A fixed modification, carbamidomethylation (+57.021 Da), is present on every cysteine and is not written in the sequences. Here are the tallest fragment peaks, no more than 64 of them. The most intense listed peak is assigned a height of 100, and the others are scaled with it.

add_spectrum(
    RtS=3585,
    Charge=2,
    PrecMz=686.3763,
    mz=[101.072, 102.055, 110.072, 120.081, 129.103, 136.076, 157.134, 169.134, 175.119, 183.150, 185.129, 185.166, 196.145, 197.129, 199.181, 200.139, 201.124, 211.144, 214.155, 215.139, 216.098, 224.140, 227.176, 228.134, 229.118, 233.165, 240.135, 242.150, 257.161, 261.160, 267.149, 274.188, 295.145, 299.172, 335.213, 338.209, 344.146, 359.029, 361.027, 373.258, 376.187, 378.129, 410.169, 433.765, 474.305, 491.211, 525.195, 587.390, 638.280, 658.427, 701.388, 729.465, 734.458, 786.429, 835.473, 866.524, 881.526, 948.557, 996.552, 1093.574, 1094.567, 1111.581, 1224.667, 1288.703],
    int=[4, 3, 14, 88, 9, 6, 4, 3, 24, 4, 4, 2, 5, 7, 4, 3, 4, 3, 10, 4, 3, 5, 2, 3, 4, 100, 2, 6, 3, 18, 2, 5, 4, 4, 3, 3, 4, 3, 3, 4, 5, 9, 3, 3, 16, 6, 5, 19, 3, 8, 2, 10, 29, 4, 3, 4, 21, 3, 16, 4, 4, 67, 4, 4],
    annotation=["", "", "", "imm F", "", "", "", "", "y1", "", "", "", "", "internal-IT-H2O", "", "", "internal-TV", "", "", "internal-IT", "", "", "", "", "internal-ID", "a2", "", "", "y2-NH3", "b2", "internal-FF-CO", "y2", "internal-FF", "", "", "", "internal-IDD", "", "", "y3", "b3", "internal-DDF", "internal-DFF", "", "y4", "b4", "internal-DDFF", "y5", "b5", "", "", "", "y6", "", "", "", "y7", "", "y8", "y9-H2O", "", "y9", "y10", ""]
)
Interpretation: FIDDFFITVVR (confidence 0.90)
Chemical formula: C67H98N14O17
Calculated mass: 1370.7234 Da
Matched intensity: 75%
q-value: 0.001
Measured neutral mass: 1370.738 Da
Order not shown by the fragments: none

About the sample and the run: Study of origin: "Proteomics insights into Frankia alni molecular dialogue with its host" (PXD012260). The sample analysed here came from Frankia alni ACN14a. Experimental condition: strain: ACN14a. The peptides result from digestion with trypsin. Mass spectrometer used: Q Exactive.